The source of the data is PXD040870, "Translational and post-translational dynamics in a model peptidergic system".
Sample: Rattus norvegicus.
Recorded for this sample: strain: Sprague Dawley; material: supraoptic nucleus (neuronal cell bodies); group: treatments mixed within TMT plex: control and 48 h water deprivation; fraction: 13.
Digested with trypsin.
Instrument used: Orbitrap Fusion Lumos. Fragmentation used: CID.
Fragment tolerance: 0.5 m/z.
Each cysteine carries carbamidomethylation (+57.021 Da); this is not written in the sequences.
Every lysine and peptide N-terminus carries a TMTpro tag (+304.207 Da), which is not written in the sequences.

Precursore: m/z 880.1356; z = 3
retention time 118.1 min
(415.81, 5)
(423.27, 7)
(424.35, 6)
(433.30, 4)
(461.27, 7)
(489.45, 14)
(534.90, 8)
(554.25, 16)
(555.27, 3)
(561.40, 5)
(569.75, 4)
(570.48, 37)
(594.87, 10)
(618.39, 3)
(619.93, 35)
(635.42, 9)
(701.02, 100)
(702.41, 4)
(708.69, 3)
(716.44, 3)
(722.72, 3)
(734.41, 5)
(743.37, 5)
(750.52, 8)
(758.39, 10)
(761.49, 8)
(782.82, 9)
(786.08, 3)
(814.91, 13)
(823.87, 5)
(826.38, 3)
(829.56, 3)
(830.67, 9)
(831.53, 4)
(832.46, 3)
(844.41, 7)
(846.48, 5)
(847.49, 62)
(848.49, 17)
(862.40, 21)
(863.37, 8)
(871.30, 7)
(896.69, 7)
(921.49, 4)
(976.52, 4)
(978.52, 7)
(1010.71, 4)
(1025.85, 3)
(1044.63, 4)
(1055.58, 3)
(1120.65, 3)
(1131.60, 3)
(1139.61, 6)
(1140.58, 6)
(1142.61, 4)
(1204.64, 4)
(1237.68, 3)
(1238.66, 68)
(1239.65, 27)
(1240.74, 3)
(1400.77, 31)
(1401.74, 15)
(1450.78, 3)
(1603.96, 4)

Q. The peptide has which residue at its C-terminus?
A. K, that is, lysine.

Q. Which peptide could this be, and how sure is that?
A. ANASICFAVPDPLMPDPSK [0.99]

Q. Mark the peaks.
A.
635.42	y3 +PSK
847.49	y5 +PD
978.52	y6 +M
594.87	y8^2+ +PL
1400.77	y10 +PD
701.02	y10^2+
786.08	y12^2+ +AV
561.40	b3 +ANA
761.49	b5 +SI
921.49	b6 +C
534.90	b7^2+ +F
1139.61	b8 +A
570.48	b8^2+
1238.66	b9 +V
619.93	b9^2+
1450.78	b11 +PD
896.69	b14^2+ +PLM
433.30	y1-H2O
618.39	y3-NH3
829.56	y5-H2O
743.37	b5-H2O
750.52	y4 or y11^2+
848.49	y5 13C
1140.58	b8 13C
1239.65	b9 13C
1401.74	y10 13C

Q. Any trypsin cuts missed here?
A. None present.